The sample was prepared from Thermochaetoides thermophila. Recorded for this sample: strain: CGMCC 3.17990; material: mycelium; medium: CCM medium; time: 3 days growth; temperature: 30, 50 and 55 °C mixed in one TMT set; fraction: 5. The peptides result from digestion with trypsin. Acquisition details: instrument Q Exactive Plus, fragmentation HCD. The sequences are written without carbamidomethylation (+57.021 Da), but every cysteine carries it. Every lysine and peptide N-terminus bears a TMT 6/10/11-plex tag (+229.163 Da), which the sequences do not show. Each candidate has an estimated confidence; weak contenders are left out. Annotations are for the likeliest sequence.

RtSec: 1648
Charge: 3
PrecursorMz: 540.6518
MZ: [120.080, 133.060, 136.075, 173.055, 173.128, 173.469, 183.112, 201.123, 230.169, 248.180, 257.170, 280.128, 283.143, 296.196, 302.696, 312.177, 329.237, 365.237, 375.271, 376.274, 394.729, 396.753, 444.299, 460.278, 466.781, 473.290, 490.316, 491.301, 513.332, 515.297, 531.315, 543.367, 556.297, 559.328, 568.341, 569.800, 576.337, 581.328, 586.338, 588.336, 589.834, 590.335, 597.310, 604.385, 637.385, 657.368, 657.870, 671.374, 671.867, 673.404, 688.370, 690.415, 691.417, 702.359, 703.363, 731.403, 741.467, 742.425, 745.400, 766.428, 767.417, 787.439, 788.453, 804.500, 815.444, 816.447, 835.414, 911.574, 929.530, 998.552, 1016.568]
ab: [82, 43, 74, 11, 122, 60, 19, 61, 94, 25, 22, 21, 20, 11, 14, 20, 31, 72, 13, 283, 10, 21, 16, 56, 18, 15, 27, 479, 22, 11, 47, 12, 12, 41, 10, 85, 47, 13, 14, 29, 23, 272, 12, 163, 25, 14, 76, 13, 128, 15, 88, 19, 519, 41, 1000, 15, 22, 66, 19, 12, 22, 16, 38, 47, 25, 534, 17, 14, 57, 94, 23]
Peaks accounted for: int. GD at 173.055; int. IS-CO at 173.128; int. IS-H2O at 183.112; int. IS at 201.123; intact tag at 230.169; y3^2 at 302.696; b1 at 329.237; y1 at 376.274; b2 at 460.278; y2-H2O at 473.290; y2 at 491.301; b3 at 531.315; b4 at 588.336; y3 at 604.385; y4-H2O at 673.404; y4 at 691.417; b5 at 703.363; a6 at 788.453; y5 at 804.500; b6 at 816.447; b7 at 929.530; b8-H2O at 998.552; b8 at 1016.568
Best candidate: VMAGDIISIDK
Confidence: very strong
Other candidates: none close
Monoisotopic mass: 1618.9370 Da
Backbone bonds with an ion: 10 of 10
Species: Chaetomium thermophilum
Neutral mass: 1618.934 Da
Stretches of unproven order: none